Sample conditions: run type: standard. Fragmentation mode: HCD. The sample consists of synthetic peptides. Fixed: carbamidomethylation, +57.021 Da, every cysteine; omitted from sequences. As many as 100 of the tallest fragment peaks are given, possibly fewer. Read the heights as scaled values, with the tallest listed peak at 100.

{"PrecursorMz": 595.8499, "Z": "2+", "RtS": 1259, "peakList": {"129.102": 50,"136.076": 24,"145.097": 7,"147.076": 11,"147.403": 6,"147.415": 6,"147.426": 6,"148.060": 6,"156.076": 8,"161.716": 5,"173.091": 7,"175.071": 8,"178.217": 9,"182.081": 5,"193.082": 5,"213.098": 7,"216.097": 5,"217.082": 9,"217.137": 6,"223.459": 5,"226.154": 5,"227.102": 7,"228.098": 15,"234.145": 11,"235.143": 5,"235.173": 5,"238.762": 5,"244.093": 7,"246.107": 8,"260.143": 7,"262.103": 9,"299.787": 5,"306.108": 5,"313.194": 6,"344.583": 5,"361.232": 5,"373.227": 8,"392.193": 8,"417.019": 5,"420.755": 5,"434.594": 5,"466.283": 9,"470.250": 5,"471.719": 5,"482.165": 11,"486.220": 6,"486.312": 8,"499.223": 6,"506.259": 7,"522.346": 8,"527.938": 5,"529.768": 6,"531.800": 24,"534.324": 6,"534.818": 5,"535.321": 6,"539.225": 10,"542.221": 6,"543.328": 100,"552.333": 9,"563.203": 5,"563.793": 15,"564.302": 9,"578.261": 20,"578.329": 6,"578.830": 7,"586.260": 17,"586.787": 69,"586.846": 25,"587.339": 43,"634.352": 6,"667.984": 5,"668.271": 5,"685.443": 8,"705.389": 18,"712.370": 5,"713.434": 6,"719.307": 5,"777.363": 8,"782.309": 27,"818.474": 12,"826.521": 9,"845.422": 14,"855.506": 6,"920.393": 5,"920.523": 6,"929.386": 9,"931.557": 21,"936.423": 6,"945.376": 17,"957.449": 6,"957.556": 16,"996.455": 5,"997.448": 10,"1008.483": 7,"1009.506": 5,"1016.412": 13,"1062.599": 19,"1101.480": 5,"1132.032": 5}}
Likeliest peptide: KMLLAKGSQKS, probability 99%
Modified residues: none
Observed mass: 1189.685 Da
Order not shown by the fragments: G7-Q9
Annotation: 234.145 (y_2 +KS), 506.259 (y_5 +GSQ), 634.352 (y_6 +K), 705.389 (y_7 +A), 818.474 (y_8 +L), 931.557 (y_9 +L), 466.283 (y_9 2+), 1062.599 (y_10 +M), 531.800 (y_10 2+), 260.143 (b_2 +KM), 373.227 (b_3 +L), 486.312 (b_4 +L), 685.443 (b_6 +AK), 957.556 (b_9 +GSQ), 543.328 (b_10 2+ +K), 534.324 (b_10-H2O 2+), 534.818 (b_10-NH3 2+), 586.846 (precursor-H2O 2+), 587.339 (precursor-NH3 2+), 535.321 (b_10-NH3 2+ isotope)